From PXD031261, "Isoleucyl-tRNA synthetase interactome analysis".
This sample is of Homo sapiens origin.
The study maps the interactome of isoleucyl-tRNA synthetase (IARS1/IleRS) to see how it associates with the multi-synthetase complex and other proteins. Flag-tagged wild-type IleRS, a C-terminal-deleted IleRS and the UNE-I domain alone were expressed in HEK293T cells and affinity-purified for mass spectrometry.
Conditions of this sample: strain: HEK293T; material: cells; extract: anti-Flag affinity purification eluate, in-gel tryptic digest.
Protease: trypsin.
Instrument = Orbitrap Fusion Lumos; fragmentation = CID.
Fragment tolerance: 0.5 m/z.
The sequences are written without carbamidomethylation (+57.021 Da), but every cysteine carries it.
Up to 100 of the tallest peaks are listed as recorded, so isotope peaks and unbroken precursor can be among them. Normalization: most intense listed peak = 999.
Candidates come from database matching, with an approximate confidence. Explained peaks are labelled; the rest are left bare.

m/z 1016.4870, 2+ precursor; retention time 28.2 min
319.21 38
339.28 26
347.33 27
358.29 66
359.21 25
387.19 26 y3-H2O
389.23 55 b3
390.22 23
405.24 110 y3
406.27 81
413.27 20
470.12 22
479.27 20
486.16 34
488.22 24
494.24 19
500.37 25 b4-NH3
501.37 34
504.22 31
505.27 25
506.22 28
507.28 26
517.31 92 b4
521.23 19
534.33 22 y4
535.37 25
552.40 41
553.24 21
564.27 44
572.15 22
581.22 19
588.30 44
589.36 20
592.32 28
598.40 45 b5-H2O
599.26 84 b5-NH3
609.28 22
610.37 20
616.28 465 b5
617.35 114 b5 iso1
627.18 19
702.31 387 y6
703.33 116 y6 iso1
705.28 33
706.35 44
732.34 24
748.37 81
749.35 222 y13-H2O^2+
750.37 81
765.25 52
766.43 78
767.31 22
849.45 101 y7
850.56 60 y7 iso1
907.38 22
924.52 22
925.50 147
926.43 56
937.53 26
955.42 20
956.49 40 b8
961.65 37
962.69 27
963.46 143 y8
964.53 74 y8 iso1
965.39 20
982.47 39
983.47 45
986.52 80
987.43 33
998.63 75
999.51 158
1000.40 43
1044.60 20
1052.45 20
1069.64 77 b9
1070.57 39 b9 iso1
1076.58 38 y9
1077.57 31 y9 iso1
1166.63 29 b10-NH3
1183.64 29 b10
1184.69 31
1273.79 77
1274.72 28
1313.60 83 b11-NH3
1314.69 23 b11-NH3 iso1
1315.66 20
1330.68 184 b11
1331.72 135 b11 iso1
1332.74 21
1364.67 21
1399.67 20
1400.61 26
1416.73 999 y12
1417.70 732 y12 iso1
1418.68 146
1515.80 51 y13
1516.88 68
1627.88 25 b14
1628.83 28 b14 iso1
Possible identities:
  M[+15.9949]LQQVPENINFPAEEEK: firm
Mods: oxidation on M1; Molecular formula: C88H138N22O31S; Precursor mass error: -1.2 ppm; Backbone bonds with an ion: 9 of 16; Source protein: Isoleucine--tRNA ligase, cytoplasmic (IARS1, P41252); Residues: 1-17; Stretches of unproven order: M1-Q3, P6-N8, P12-A13, E15-K17